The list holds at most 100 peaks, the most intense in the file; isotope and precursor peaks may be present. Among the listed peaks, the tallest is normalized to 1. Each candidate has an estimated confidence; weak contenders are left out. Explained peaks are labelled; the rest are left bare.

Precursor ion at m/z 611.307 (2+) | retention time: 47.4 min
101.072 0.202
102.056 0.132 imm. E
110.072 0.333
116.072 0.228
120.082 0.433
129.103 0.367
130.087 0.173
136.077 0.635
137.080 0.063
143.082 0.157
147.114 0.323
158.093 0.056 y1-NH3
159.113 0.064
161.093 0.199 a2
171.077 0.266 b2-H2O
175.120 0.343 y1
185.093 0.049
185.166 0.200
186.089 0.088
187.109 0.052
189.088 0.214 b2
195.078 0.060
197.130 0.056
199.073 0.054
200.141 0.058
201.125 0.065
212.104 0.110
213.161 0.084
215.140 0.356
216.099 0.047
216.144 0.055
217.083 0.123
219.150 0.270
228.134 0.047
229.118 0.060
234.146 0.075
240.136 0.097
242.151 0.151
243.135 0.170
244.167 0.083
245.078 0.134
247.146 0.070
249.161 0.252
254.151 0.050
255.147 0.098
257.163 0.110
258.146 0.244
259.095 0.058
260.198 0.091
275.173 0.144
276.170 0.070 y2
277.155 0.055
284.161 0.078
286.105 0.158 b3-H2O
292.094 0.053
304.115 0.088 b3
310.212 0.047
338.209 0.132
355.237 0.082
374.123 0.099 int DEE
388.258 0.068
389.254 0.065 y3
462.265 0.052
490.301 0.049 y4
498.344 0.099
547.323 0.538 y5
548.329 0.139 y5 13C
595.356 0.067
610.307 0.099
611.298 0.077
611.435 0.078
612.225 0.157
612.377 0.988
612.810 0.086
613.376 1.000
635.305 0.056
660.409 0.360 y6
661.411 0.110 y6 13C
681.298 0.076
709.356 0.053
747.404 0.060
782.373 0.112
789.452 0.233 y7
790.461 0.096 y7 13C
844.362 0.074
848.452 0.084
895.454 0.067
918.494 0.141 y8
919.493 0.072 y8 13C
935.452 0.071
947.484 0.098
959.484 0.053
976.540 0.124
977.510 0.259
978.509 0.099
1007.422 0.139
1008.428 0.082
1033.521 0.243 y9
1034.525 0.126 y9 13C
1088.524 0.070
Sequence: STDEEIGTITR
Match confidence: 0.99
Mods: none | Formula: C49H84N14O22 | Monoisotopic mass: 1220.5885 Da | Share of listed intensity explained: 25% | Precursor neutral mass: 1220.599 Da | Stretches of unproven order: S1-T2

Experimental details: Source species: Candida albicans. Proteolysis: trypsin. For these measurements the instrument was LTQ Orbitrap Elite and fragmentation was done by HCD.